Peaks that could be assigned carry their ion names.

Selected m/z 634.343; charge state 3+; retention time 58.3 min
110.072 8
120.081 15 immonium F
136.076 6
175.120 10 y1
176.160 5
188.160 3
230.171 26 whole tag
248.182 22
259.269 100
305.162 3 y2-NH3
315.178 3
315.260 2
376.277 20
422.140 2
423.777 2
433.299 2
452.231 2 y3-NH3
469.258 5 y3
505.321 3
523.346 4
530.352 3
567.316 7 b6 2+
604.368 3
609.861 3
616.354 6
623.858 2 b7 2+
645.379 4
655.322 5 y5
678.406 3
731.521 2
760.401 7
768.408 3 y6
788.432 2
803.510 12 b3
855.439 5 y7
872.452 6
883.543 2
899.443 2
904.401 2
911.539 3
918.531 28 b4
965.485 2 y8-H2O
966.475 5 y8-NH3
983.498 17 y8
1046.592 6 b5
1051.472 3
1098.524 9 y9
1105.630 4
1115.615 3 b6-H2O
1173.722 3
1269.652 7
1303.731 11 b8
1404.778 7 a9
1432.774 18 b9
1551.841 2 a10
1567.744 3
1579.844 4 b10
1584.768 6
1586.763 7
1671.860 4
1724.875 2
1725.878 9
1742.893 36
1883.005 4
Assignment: [+229.1629]-TK[+229.1629]DDQSLGEFFR
How sure: 99%
Elemental formula: C79[13C]8H135N19[15N]2O26
Matched intensity: 39%
Backbone bonds with an ion: 9 of 11
Source protein: Coproporphyrinogen III oxidase (cgoX, P32397)
Location: 146-157
Organism: Bacillus subtilis
Precursor neutral mass: 1900.007 Da

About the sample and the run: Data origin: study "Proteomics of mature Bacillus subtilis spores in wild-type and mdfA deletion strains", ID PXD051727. Organism(s): Bacillus subtilis PY79. Experimental condition: strain: PY79; material: mature spores; extract: high pH reversed-phase peptide fraction; fraction: 4. The digestion used trypsin. MS instrument: Orbitrap Fusion.